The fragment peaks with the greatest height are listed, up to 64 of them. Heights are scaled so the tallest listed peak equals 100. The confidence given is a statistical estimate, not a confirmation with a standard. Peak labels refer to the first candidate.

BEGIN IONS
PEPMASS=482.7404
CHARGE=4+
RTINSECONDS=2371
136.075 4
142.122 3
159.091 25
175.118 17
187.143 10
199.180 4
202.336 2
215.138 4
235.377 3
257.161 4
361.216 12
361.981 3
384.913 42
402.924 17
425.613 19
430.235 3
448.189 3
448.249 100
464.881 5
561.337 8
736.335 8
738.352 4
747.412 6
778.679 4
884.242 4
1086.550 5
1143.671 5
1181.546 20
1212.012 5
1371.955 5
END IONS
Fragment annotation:
* 175.118 = y1
* 361.216 = y3
* 448.249 = y4
* 561.337 = y5
* 747.412 = y6
* 215.138 = b2
* 1181.546 = b10
* 257.161 = y2-NH3
* 430.235 = y4-H2O
* 187.143 = a2
* 159.091 = Imm-W
Top candidate: LTQTNHFHSDWISSVR (strong)
Modifications: none
Elemental formula: C85H126N26O26
Mass error: -0.6 ppm
Intensity explained: 59%
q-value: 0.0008
Protein: Chromosome undetermined scaffold_48, whole genome shotgun sequence (GSPATT00016207001, Q6PRD4)
Protein positions: 146-161
Organism: Paramecium tetraurelia

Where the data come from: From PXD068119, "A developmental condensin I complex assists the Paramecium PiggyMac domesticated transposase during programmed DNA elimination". Sample: Paramecium tetraurelia. Digestion was done with trypsin. MS instrument: timsTOF Pro 2.